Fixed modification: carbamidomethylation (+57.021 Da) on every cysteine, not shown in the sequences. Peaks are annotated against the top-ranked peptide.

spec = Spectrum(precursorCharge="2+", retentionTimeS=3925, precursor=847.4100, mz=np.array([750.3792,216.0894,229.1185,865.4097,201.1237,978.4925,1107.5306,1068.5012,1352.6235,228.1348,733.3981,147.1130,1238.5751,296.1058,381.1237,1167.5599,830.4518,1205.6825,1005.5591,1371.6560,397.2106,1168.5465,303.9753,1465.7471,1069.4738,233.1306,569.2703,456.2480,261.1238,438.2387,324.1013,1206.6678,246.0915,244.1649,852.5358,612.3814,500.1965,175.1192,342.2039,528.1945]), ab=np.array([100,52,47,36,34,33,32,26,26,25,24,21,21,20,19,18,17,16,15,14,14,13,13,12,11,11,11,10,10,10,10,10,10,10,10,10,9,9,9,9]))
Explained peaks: 147.1130 [y1 +K], 397.2106 [y3 +SY], 750.3792 [y6 +PQQ], 865.4097 [y7 +D], 978.4925 [y8 +L], 1107.5306 [y9 +E], 1238.5751 [y10 +M], 1352.6235 [y11 +N], 229.1185 [b2 +EV], 342.2039 [b3 +I], 456.2480 [b4 +N], 438.2387 [b4-H2O], 569.2703 [b5-H2O], 201.1237 [a2], 228.1348 [int(IN)], 246.0915 [int(NM)]
Sequence: EVINMELDPQQSYK, probability 99%
Formula: C73H116N18O26S | Error: +1.5 ppm | Share of listed intensity explained: 54% | Cleavages seen: 9 of 13 | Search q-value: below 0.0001 | Protein match: E3 ubiquitin-protein ligase RNF213 (LOC509283, A0A3Q1LV49) | Residues: 2178-2191 | Observed mass: 1692.805 Da | Order not fixed by the main ion series: E1-V2, P9-Q11, S12-Y13

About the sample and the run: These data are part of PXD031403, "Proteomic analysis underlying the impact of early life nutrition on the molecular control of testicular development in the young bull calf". Source organism: Bos taurus. Proteins were subjected to digestion with trypsin. Instrument used: Q Exactive. Fragmentation used: HCD.